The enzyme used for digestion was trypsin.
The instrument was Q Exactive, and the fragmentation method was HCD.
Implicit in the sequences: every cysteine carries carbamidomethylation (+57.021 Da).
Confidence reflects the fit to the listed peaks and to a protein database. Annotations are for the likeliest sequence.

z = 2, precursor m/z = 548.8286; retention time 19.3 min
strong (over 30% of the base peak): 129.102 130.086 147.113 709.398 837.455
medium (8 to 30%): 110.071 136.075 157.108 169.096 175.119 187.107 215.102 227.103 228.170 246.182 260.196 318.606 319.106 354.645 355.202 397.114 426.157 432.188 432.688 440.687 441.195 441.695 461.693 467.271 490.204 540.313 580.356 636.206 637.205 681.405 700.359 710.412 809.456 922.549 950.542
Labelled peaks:
147.113,y1
709.398,b6
129.102,y1-H2O
130.086,y1-NH3
837.455,b7
922.549,a8
260.196,y2
580.356,b5
950.542,b8
540.313,p-NH3++
467.271,b4
809.456,a7
681.405,a6
355.202,b6++
Putative peptide: RPVNLEQLK (0.99)
Modified residues: none; Chemical formula: C48H85N15O14; Mass error: +2.4 ppm; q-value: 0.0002